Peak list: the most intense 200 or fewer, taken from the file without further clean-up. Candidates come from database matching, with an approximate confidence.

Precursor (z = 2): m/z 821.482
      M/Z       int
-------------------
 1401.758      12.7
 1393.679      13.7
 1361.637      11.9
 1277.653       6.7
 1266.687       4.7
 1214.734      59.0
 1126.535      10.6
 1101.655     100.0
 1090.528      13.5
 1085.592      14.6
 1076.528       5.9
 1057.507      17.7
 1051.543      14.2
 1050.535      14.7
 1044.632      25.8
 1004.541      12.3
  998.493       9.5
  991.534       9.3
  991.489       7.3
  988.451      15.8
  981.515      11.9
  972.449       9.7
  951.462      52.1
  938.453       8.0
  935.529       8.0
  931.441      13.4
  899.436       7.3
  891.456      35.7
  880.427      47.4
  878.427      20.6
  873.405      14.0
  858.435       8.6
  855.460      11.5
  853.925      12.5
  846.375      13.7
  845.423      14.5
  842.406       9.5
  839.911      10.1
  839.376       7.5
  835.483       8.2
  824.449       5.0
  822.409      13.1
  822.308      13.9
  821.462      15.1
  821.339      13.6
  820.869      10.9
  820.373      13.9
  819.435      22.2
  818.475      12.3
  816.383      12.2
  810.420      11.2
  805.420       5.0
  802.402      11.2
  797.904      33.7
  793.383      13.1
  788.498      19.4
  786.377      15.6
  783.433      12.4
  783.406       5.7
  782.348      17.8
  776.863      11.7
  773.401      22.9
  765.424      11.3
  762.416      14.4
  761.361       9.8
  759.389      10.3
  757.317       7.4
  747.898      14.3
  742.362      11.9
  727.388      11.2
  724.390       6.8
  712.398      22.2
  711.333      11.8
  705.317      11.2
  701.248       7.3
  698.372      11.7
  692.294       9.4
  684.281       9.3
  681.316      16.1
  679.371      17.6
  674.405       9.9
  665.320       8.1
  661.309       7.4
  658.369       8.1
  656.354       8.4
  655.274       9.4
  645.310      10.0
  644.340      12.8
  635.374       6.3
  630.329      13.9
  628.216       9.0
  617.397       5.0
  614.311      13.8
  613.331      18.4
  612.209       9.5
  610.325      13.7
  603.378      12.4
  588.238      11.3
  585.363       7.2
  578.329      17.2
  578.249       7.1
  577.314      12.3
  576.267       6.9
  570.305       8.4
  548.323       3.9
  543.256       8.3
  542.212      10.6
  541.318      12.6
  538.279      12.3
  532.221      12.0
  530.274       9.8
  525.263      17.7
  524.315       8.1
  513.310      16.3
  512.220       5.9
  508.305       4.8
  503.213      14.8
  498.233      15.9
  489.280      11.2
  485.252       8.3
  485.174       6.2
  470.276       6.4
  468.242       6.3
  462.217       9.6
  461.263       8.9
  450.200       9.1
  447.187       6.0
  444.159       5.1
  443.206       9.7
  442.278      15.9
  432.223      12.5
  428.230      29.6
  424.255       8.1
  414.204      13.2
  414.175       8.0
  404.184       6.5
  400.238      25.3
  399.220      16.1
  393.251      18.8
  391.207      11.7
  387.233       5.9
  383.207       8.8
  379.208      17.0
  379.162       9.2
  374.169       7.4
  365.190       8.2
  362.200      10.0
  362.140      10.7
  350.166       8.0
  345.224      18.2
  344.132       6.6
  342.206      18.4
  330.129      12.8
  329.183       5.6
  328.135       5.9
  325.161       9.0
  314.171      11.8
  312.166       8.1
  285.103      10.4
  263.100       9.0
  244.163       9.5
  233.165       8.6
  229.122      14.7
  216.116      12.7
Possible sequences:
#1 AIGWLGGSILALETLK (0.90)
Formula: C77H128N18O21; Theoretical neutral mass: 1640.9501 Da; Intensity explained: 15%; Bond coverage: 6 of 15; Neutral mass: 1640.949 Da
What each peak is:
* 603.38 = y5
* 674.41 = y6
* 1044.63 = y10
* 1101.66 = y11
* 1214.73 = y12
* 428.23 = b4
* 541.32 = b5
* 855.46 = b9
* 585.36 = y5-H2O
* 442.28 = y8-NH3 2+
* 724.39 = b8-H2O
* 400.24 = a4

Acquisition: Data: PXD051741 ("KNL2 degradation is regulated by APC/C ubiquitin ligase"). The sample derives from Arabidopsis thaliana. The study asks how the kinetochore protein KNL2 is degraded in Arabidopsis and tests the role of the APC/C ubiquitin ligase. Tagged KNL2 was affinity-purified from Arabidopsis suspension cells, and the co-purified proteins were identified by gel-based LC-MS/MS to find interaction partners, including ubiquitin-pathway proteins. The proteins were cleaved with trypsin. Data were collected on maXis.